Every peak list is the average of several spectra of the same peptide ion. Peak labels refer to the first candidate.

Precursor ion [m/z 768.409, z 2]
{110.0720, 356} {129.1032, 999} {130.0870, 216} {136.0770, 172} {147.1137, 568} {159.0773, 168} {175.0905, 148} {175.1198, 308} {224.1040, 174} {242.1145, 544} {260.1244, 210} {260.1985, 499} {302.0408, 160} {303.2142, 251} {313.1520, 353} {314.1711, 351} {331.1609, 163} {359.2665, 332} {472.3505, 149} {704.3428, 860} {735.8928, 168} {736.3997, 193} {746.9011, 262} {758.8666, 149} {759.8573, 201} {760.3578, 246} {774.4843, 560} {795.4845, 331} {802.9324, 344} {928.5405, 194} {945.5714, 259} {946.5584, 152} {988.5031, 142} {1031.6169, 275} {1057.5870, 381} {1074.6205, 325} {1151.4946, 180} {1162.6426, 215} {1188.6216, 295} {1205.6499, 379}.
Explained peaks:
y(1) 147.1137
y(2) 260.1985
y(3) 359.2665
y(4) 472.3505
y(7) 774.4843
y(8) 945.5714
y(9) 1074.6205
y(10) 1205.6499
b(2) 159.0773
b(3) 260.1244
b(4) 331.1609
y(1)-H2O 129.1032
y(1)-NH3 130.0870
y(8)-NH3 928.5405
y(9)-NH3 1057.5870
y(10)-NH3 1188.6216
b(3)-H2O 242.1145
b(4)-H2O 313.1520
First choice: ASTAMEK[Carbamyl]SNTIVLK
Match confidence: 0.99
Modified residues: carbamylation on K7
Calculated monoisotopic mass: 1534.8025 Da
From protein: Large ribosomal subunit protein uL23 (rplW, P0ADZ0)
Location: 20-33
Species: Escherichia coli

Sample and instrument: The biological source of the sample is Escherichia coli. Frag. method: HCD.